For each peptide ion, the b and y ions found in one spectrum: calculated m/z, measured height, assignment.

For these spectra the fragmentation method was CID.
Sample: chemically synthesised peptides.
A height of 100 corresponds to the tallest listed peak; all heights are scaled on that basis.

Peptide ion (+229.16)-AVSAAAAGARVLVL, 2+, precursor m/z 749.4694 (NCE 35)
[
MZ=683.922|INT=100 b_13++;
MZ=634.388|INT=65 b_12++;
MZ=1011.631|INT=52 y_11;
MZ=700.419|INT=46 b_6;
MZ=670.461|INT=37 y_6;
MZ=1098.663|INT=29 y_12;
MZ=798.520|INT=28 y_8;
MZ=577.846|INT=24 b_11++;
MZ=629.382|INT=23 b_5;
MZ=528.312|INT=17 b_10++;
MZ=558.345|INT=17 b_4;
MZ=771.456|INT=17 b_7;
MZ=940.594|INT=17 y_10;
MZ=1197.731|INT=16 y_13;
MZ=301.207|INT=15 b_1;
MZ=869.557|INT=15 y_9;
MZ=487.308|INT=14 b_3;
MZ=400.276|INT=13 b_2;
MZ=599.424|INT=11 y_5;
MZ=828.478|INT=9 b_8;
MZ=470.801|INT=8 y_10++;
MZ=1154.684|INT=8 b_11;
MZ=899.515|INT=6 b_9;
MZ=1267.768|INT=6 b_12;
MZ=344.254|INT=4 y_3;
MZ=443.323|INT=4 y_4;
MZ=549.835|INT=4 y_12++;
MZ=231.170|INT=3 y_2;
MZ=506.319|INT=3 y_11++;
MZ=1055.616|INT=3 b_10;
MZ=399.763|INT=2 y_8++;
MZ=435.282|INT=2 y_9++;
MZ=1366.837|INT=1 b_13
]

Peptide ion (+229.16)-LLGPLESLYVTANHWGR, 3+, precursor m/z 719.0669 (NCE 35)
[
MZ=841.406|INT=100 y_7;
MZ=940.475|INT=77 y_8;
MZ=1052.655|INT=47 b_8;
MZ=1103.538|INT=43 y_9;
MZ=456.338|INT=41 b_2;
MZ=740.359|INT=41 y_6;
MZ=513.360|INT=39 b_3;
MZ=669.322|INT=38 y_5;
MZ=939.571|INT=34 b_7;
MZ=723.497|INT=28 b_5;
MZ=869.490|INT=28 b_14++;
MZ=852.539|INT=24 b_6;
MZ=608.815|INT=23 y_10++;
MZ=343.254|INT=22 b_1;
MZ=470.741|INT=22 y_8++;
MZ=652.331|INT=21 y_11++;
MZ=418.220|INT=20 y_3;
MZ=555.279|INT=20 y_4;
MZ=421.207|INT=18 y_7++;
MZ=962.530|INT=18 b_15++;
MZ=991.041|INT=16 b_16++;
MZ=1215.719|INT=16 b_9;
MZ=906.973|INT=14 y_16++;
MZ=552.273|INT=13 y_9++;
MZ=1216.622|INT=13 y_10;
MZ=610.413|INT=9 b_4;
MZ=1314.787|INT=6 b_10;
MZ=850.431|INT=5 y_15++;
MZ=232.140|INT=4 y_2;
MZ=335.164|INT=3 y_5++;
MZ=370.683|INT=3 y_6++;
MZ=1303.654|INT=3 y_11;
MZ=773.394|INT=2 y_13++;
MZ=821.920|INT=2 y_14++;
MZ=1600.915|INT=2 b_13;
MZ=278.143|INT=1 y_4++
]

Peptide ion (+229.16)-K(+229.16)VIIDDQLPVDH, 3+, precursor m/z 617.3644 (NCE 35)
[
MZ=692.434|INT=100 b_8++;
MZ=848.008|INT=79 b_11++;
MZ=635.892|INT=71 b_7++;
MZ=571.863|INT=38 b_6++;
MZ=790.495|INT=25 b_10++;
MZ=514.349|INT=21 b_5++;
MZ=467.225|INT=20 y_4;
MZ=740.961|INT=11 b_9++;
MZ=400.294|INT=10 b_3++;
MZ=271.104|INT=9 y_2;
MZ=580.309|INT=8 y_5;
MZ=456.836|INT=7 b_4++;
MZ=343.752|INT=5 b_2++;
MZ=708.367|INT=4 y_6;
MZ=823.394|INT=4 y_7;
MZ=1383.861|INT=4 b_8;
MZ=294.218|INT=2 b_1++;
MZ=587.428|INT=2 b_1;
MZ=1051.505|INT=2 y_9;
MZ=1142.719|INT=2 b_6;
MZ=582.798|INT=1 y_10++;
MZ=686.497|INT=1 b_2;
MZ=799.581|INT=1 b_3;
MZ=912.665|INT=1 b_4;
MZ=938.421|INT=1 y_8;
MZ=1027.692|INT=1 b_5;
MZ=1270.777|INT=1 b_7
]

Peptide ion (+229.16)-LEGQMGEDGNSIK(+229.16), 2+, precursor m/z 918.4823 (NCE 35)
[
MZ=747.456|INT=100 y_5;
MZ=1089.508|INT=86 b_8;
MZ=1364.668|INT=22 y_11;
MZ=472.297|INT=20 b_2;
MZ=862.483|INT=19 y_6;
MZ=1048.547|INT=19 y_8;
MZ=376.276|INT=18 y_1;
MZ=974.481|INT=18 b_7;
MZ=657.377|INT=12 b_4;
MZ=788.417|INT=12 b_5;
MZ=1179.588|INT=11 y_9;
MZ=1460.689|INT=10 b_12;
MZ=1493.710|INT=9 y_12;
MZ=845.439|INT=7 b_6;
MZ=489.360|INT=6 y_2;
MZ=1260.573|INT=6 b_10;
MZ=1347.605|INT=6 b_11;
MZ=343.254|INT=5 b_1;
MZ=576.392|INT=5 y_3;
MZ=1146.530|INT=5 b_9;
MZ=529.318|INT=4 b_3;
MZ=690.435|INT=4 y_4;
MZ=991.526|INT=4 y_7;
MZ=1307.646|INT=2 y_10;
MZ=590.297|INT=1 y_9++
]

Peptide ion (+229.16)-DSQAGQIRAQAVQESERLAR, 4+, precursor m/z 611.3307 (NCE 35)
[
MZ=700.042|INT=100 y_19+++;
MZ=678.365|INT=94 b_11++;
MZ=727.899|INT=71 b_12++;
MZ=679.363|INT=68 y_12++;
MZ=856.450|INT=67 b_14++;
MZ=757.413|INT=65 y_13++;
MZ=366.212|INT=55 y_6++;
MZ=642.847|INT=38 b_10++;
MZ=791.929|INT=38 b_13++;
MZ=756.735|INT=36 b_19+++;
MZ=695.361|INT=33 b_17+++;
MZ=560.288|INT=30 b_3;
MZ=543.299|INT=24 b_8++;
MZ=644.384|INT=23 y_5;
MZ=816.405|INT=23 b_6;
MZ=579.815|INT=21 y_10++;
MZ=671.031|INT=18 y_18+++;
MZ=964.487|INT=18 b_16++;
MZ=733.056|INT=17 b_18+++;
MZ=258.174|INT=15 y_4++;
MZ=345.197|INT=15 b_1;
MZ=628.345|INT=15 y_17+++;
MZ=544.296|INT=14 y_9++;
MZ=631.325|INT=14 b_4;
MZ=688.346|INT=12 b_5;
MZ=359.240|INT=8 y_3;
MZ=585.659|INT=8 y_15+++;
MZ=899.966|INT=8 b_15++;
MZ=432.229|INT=6 b_2;
MZ=505.278|INT=6 y_13+++;
MZ=604.666|INT=6 y_16+++;
MZ=929.489|INT=6 b_7;
MZ=430.733|INT=5 y_7++;
MZ=494.762|INT=5 y_8++;
MZ=578.817|INT=5 b_9++;
MZ=731.416|INT=5 y_6;
MZ=860.458|INT=5 y_7;
MZ=175.119|INT=3 y_1;
MZ=246.156|INT=3 y_2;
MZ=515.341|INT=3 y_4;
MZ=322.696|INT=2 y_5++;
MZ=877.985|INT=2 y_15++
]

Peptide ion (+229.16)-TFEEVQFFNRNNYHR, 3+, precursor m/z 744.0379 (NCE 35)
[
MZ=1028.497|INT=100 b_14++;
MZ=959.968|INT=78 b_13++;
MZ=736.371|INT=49 b_4;
MZ=812.392|INT=42 y_12++;
MZ=950.448|INT=38 y_14++;
MZ=607.329|INT=33 b_3;
MZ=963.498|INT=32 b_6;
MZ=878.436|INT=30 b_12++;
MZ=703.327|INT=28 y_5;
MZ=835.440|INT=26 b_5;
MZ=764.393|INT=17 b_10++;
MZ=698.337|INT=15 y_10++;
MZ=1110.567|INT=15 b_7;
MZ=821.415|INT=14 b_11++;
MZ=589.284|INT=10 y_4;
MZ=876.914|INT=10 y_13++;
MZ=331.218|INT=9 b_1;
MZ=478.286|INT=9 b_2;
MZ=859.428|INT=9 y_6;
MZ=634.308|INT=8 y_9++;
MZ=487.239|INT=6 y_7++;
MZ=560.773|INT=6 y_8++;
MZ=1257.635|INT=6 b_8;
MZ=312.178|INT=5 y_2;
MZ=475.241|INT=5 y_3;
MZ=747.871|INT=5 y_11++;
MZ=430.218|INT=4 y_6++;
MZ=973.471|INT=3 y_7;
MZ=1371.678|INT=3 b_9;
MZ=1899.889|INT=3 y_14;
MZ=295.146|INT=2 y_4++;
MZ=1918.929|INT=2 b_13;
MZ=1120.540|INT=1 y_8
]

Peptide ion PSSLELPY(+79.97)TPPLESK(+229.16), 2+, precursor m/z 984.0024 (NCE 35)
[
MZ=1340.670|INT=100 y_9;
MZ=935.476|INT=62 y_14++;
MZ=899.540|INT=52 y_6;
MZ=627.335|INT=32 b_6;
MZ=670.839|INT=16 y_9++;
MZ=1453.754|INT=16 y_10;
MZ=727.381|INT=14 y_10++;
MZ=1068.465|INT=12 b_9;
MZ=1243.617|INT=12 y_8;
MZ=514.251|INT=11 b_5;
MZ=967.417|INT=11 b_8;
MZ=1000.588|INT=6 y_7;
MZ=376.276|INT=5 y_1;
MZ=463.308|INT=5 y_2;
MZ=592.350|INT=4 y_3;
MZ=802.487|INT=4 y_5;
MZ=791.902|INT=3 y_11++;
MZ=848.444|INT=3 y_12++;
MZ=385.208|INT=2 b_4;
MZ=705.434|INT=2 y_4;
MZ=724.388|INT=2 b_7;
MZ=891.960|INT=2 y_13++;
MZ=1504.697|INT=2 b_13;
MZ=1165.518|INT=1 b_10;
MZ=1262.570|INT=1 b_11;
MZ=1582.797|INT=1 y_11;
MZ=1591.729|INT=1 b_14
]

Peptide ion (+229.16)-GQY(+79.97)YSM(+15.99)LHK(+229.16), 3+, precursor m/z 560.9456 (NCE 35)
[
MZ=513.335|INT=100 y_2;
MZ=376.276|INT=81 y_1;
MZ=257.171|INT=52 y_2++;
MZ=653.280|INT=33 b_8++;
MZ=512.278|INT=28 y_6++;
MZ=908.375|INT=26 b_5;
MZ=313.713|INT=20 y_3++;
MZ=821.343|INT=20 b_4;
MZ=626.419|INT=18 y_3;
MZ=658.280|INT=18 b_3;
MZ=387.231|INT=17 y_4++;
MZ=430.747|INT=15 y_5++;
MZ=1168.495|INT=12 b_7;
MZ=1055.411|INT=10 b_6;
MZ=773.454|INT=4 y_4;
MZ=287.192|INT=3 b_1;
MZ=415.250|INT=3 b_2;
MZ=633.793|INT=3 y_7++;
MZ=860.486|INT=3 y_5;
MZ=697.823|INT=1 y_8++
]

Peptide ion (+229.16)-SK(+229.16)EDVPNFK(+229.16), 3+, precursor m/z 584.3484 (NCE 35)
[
MZ=459.768|INT=100 b_4++;
MZ=833.508|INT=22 y_5;
MZ=734.440|INT=18 y_4;
MZ=509.303|INT=14 b_5++;
MZ=367.724|INT=4 y_4++;
MZ=402.255|INT=4 b_3++;
MZ=523.344|INT=4 y_2;
MZ=1017.598|INT=4 b_5;
MZ=376.276|INT=3 y_1;
MZ=614.851|INT=3 b_7++;
MZ=637.387|INT=3 y_3;
MZ=918.530|INT=3 b_4;
MZ=557.829|INT=2 b_6++;
MZ=688.385|INT=2 b_8++;
MZ=717.922|INT=1 y_8++
]

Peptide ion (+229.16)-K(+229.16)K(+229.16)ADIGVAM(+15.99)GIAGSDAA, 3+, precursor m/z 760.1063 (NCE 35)
[
MZ=894.555|INT=100 b_11++;
MZ=930.073|INT=67 b_12++;
MZ=700.466|INT=51 b_7++;
MZ=587.428|INT=38 b_1;
MZ=565.879|INT=33 b_4++;
MZ=838.013|INT=29 b_10++;
MZ=735.984|INT=27 b_8++;
MZ=809.502|INT=24 b_9++;
MZ=958.584|INT=20 b_13++;
MZ=1059.613|INT=18 b_15++;
MZ=1002.100|INT=11 b_14++;
MZ=491.210|INT=9 y_6;
MZ=622.421|INT=7 b_5++;
MZ=650.931|INT=7 b_6++;
MZ=472.847|INT=4 b_2++;
MZ=1148.562|INT=4 y_13;
MZ=420.173|INT=2 y_5;
MZ=661.315|INT=2 y_8;
MZ=808.351|INT=2 y_9;
MZ=879.388|INT=2 y_10;
MZ=1130.750|INT=2 b_4
]

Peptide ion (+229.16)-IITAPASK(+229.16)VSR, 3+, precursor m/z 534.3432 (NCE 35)
[
MZ=629.888|INT=100 y_10++;
MZ=713.955|INT=64 b_10++;
MZ=620.905|INT=53 b_8++;
MZ=628.423|INT=51 b_4;
MZ=670.439|INT=46 b_9++;
MZ=487.303|INT=42 y_7++;
MZ=573.346|INT=42 y_9++;
MZ=343.254|INT=31 b_1;
MZ=973.599|INT=21 y_7;
MZ=522.822|INT=20 y_8++;
MZ=456.338|INT=19 b_2;
MZ=557.386|INT=19 b_3;
MZ=175.119|INT=12 y_1;
MZ=725.476|INT=10 b_5;
MZ=1145.684|INT=5 y_9;
MZ=403.258|INT=4 y_5++;
MZ=796.513|INT=4 b_6;
MZ=805.509|INT=4 y_5;
MZ=1044.636|INT=4 y_8;
MZ=361.219|INT=3 y_3;
MZ=262.151|INT=2 y_2;
MZ=359.742|INT=2 y_4++;
MZ=438.777|INT=2 y_6++;
MZ=718.477|INT=2 y_4;
MZ=876.546|INT=2 y_6;
MZ=883.545|INT=1 b_7;
MZ=1258.768|INT=1 y_10
]

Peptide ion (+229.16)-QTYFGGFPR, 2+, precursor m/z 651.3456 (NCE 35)
[
MZ=1030.520|INT=100 b_7;
MZ=944.462|INT=96 y_8;
MZ=358.229|INT=60 b_1;
MZ=883.451|INT=48 b_6;
MZ=843.415|INT=39 y_7;
MZ=622.340|INT=36 b_3;
MZ=680.352|INT=31 y_6;
MZ=769.408|INT=28 b_4;
MZ=533.283|INT=27 y_5;
MZ=459.276|INT=24 b_2;
MZ=272.172|INT=19 y_2;
MZ=1127.572|INT=16 b_8;
MZ=826.430|INT=14 b_5;
MZ=419.240|INT=7 y_3;
MZ=476.262|INT=7 y_4;
MZ=472.735|INT=3 y_8++
]

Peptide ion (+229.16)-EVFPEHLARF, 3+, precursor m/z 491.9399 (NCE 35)
[
MZ=605.350|INT=100 b_3;
MZ=322.187|INT=81 y_2;
MZ=506.309|INT=76 y_4;
MZ=484.756|INT=70 b_6++;
MZ=393.224|INT=55 y_3;
MZ=831.445|INT=54 b_5;
MZ=643.367|INT=49 y_5;
MZ=435.235|INT=47 y_7++;
MZ=458.281|INT=33 b_2;
MZ=541.298|INT=19 b_7++;
MZ=359.213|INT=11 b_1;
MZ=772.410|INT=11 y_6;
MZ=869.463|INT=10 y_7;
MZ=576.816|INT=5 b_8++;
MZ=508.769|INT=3 y_8++;
MZ=654.867|INT=3 b_9++;
MZ=558.303|INT=2 y_9++;
MZ=166.086|INT=1 y_1;
MZ=386.709|INT=1 y_6++
]